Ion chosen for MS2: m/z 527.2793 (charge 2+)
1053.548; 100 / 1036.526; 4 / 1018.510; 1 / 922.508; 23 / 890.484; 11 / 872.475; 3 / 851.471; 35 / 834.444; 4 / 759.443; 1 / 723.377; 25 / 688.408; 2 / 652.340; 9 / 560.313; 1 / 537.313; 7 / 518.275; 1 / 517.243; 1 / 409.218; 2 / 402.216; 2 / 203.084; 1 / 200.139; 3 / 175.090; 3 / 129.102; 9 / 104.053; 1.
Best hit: MAKADKARY
Estimated probability: 0.99
Mods: none
Elemental formula: C45H76N14O13S
Calculated monoisotopic mass: 1052.5437 Da
Error: +0.3 ppm
Matched intensity: 88%
Bonds covered: 7 of 8
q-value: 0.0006
Source protein: High mobility group protein B1 (HMGB1, P09429)
Location: 63-71
Observed mass: 1052.544 Da
Ions assigned:
- y(3), 409.218
- y(4), 537.313
- y(5), 652.340
- y(6), 723.377
- y(7), 851.471
- y(8), 922.508
- b(2), 203.084
- b(4), 402.216
- b(5), 517.243
- b(8), 872.475
- y(7)-NH3, 834.444
- a(2), 175.090
- prec-H2O^2, 518.275
- prec, 1053.548
- int AK, 200.139
- imm. M, 104.053

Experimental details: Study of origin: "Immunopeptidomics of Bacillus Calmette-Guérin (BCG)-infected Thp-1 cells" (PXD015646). Recorded for this sample: organism: Homo sapiens infected with Mycobacterium bovis BCG; strain: THP-1; material: macrophage-like cells (PMA-differentiated); treatment: infection with BCG-GFP; extract: HLA class I-bound peptides (W6/32 immunoprecipitation); fraction: pooled even HPLC fractions. No enzymatic digestion preceded the measurement of these peptides. Instrument used: Orbitrap Fusion Lumos.